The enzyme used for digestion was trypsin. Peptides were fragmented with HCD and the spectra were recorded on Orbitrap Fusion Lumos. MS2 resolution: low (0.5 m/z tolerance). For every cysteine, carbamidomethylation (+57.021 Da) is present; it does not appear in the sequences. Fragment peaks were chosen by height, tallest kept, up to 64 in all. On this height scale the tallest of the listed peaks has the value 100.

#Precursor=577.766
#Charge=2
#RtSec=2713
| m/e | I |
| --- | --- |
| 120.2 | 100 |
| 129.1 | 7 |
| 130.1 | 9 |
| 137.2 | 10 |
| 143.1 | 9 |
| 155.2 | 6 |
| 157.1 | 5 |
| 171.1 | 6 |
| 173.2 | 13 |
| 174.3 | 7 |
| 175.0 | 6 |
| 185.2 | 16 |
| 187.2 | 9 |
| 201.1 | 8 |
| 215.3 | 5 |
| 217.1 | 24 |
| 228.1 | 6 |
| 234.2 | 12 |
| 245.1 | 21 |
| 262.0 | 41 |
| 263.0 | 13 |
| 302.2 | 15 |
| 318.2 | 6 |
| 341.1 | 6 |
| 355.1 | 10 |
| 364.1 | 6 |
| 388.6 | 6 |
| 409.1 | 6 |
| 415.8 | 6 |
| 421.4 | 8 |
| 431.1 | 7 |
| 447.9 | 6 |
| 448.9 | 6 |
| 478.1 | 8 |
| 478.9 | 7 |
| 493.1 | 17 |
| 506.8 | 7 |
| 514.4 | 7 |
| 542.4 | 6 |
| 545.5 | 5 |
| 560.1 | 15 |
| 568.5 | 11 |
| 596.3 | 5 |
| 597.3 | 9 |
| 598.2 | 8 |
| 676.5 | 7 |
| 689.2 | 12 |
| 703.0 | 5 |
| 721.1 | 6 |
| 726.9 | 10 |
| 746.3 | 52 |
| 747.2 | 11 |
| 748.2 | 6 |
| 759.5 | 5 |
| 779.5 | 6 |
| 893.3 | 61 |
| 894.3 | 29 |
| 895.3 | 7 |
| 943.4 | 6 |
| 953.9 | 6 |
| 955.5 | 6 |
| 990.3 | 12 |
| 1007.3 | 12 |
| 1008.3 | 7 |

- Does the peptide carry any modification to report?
  Yes. Present: a heavy SILAC label on K9.

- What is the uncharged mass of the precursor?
  1153.517 Da, calculated as (m/z − 1.00728) × 2.

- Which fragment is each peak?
  155.2 (y1), 245.1 (b2-NH3), 262.0 (b2), 302.2 (y2), 409.1 (b3), 431.1 (y3), 560.1 (y4), 568.5 (precursor-H2O^2+), 689.2 (y5), 746.3 (y6), 747.2 (y6 iso1), 893.3 (y7), 894.3 (y7 iso1), 990.3 (y8-NH3), 1007.3 (y8), 1008.3 (y8 iso1)

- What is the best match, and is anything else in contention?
  1. FNFGEEEFK(+8) (99%)

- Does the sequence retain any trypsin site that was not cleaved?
  Missed cleavages: none.

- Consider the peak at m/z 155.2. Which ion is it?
  The peak at m/z 155.2 belongs to y1, i.e. the last residue (K), charge 1+.

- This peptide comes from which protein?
  ATP-dependent RNA helicase (DDX1, A0A8W4FQC1), residues 286 to 294; it is shared, with other genes numbering 4.